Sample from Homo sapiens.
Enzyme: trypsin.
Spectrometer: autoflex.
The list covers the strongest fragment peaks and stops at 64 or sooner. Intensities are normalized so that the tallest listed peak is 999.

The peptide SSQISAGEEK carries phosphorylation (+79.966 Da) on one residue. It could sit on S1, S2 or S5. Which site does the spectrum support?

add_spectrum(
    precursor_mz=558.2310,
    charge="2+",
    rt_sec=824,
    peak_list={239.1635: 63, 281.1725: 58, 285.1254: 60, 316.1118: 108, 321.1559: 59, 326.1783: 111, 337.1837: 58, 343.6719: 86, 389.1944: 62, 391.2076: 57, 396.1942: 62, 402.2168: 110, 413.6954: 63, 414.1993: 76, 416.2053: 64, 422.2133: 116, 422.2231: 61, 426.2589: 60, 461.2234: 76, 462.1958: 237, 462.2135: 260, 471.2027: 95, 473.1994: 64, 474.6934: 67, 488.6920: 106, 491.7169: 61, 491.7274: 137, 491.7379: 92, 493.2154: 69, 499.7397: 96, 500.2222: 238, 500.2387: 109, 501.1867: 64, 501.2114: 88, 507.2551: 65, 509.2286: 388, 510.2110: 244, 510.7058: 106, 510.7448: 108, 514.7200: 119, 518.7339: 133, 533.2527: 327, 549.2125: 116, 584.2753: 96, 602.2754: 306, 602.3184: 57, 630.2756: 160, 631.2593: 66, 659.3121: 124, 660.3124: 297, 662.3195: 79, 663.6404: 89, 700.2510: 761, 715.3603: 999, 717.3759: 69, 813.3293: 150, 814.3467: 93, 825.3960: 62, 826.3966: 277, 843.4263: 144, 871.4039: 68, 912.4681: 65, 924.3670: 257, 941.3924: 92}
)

Take y8²⁺ at 471.2027, y6 at 700.2510 and y7 at 813.3293: this evidence fits S5 and not S2. Supporting ion data: y9²⁺ at 514.7200, y6 at 700.2510 and y7 at 813.3293. Fit: S5, not S1. Site = S5; peptide = SSQIS(+79.97)AGEEK.

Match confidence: 0.99
Assigned peaks: 462.21 y4 | 533.25 y5 | 700.25 y6 | 813.33 y7 | 941.39 y8 | 471.20 y8²⁺ | 514.72 y9²⁺ | 416.21 b4 | 602.28 y6-H3PO4 | 715.36 y7-H3PO4 | 843.43 y8-H3PO4 | 924.37 y8-NH3 | 422.21 y8-H3PO4²⁺ | 462.20 y8-H2O²⁺ | 316.11 int(GEE)